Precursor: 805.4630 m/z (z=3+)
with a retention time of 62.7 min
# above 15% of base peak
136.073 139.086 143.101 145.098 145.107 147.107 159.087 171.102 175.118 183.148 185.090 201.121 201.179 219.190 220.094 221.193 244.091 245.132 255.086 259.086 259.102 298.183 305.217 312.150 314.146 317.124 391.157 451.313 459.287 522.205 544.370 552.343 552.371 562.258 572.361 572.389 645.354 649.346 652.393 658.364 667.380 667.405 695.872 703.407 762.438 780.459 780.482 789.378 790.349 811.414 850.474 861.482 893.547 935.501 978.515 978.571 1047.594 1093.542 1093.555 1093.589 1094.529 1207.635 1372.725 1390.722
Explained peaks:
391.157 → FQD internal
451.313 → y1
459.287 → b2
544.370 → a3
552.371 → y2
572.361 → b3
652.393 → y9-H2O 2+
667.380 → y3
703.407 → b4
780.482 → y4
850.474 → b5
893.547 → y5
978.515 → b6
978.571 → y14 2+
1093.555 → b7
1390.722 → b10-H2O
Best candidate: [+304.2054]-PGIMFQDITTLLLDTK[+304.2054] (almost certain, 99%)
Modified residues: an iTRAQ 8-plex tag on the N-terminus and an iTRAQ 8-plex tag on K16
Chemical formula: C96[13C]14H184N24[15N]2O31S
Cleavages seen: 11 of 15
Stretches of unproven order: P1-G2, I8-L11

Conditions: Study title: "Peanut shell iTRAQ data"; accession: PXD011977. The material is from Arachis hypogaea. The sample: run type: fraction series; material: shell; extract: high-pH reversed-phase peptide fraction; itraq channels: mixed treatment conditions. The peptides result from digestion with trypsin. The instrument was TripleTOF 5600.